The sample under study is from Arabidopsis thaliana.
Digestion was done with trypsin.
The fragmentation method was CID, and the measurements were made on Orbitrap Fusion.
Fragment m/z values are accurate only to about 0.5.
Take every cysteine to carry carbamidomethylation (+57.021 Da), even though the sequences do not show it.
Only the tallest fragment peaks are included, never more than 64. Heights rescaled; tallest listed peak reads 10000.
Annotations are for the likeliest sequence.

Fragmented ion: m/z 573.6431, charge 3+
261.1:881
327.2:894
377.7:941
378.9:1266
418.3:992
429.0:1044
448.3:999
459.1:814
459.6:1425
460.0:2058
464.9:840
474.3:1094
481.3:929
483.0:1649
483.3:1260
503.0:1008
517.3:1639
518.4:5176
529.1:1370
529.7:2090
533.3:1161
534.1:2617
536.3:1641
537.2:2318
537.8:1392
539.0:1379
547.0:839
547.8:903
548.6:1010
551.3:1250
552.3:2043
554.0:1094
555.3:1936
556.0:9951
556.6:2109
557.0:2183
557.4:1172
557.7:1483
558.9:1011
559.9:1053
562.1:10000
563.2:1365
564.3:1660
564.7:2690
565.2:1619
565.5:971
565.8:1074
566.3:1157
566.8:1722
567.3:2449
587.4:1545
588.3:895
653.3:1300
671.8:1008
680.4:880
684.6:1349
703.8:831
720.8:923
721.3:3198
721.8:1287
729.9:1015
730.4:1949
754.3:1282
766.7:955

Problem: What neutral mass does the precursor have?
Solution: Multiplying (m/z − 1.00728) by 3 gives a neutral mass of 1717.907 Da.

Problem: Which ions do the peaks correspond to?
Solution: 653.3 y5, 754.3 y6 +T, 518.4 y9++ +PAL, 566.8 y10++ +P, 680.4 y13++ +GGL, 729.9 y14++ +V, 261.1 b2 +IF, 474.3 b5 +VGG, 587.4 b6 +L, 483.3 b10++, 534.1 b11++ +T

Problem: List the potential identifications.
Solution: IFVGGLPPALTSDEFR (confidence 99%)

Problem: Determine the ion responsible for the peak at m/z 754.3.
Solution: That's y6 at m/z 754.3, in other words the last 6 residues (TSDEFR), charge 1+.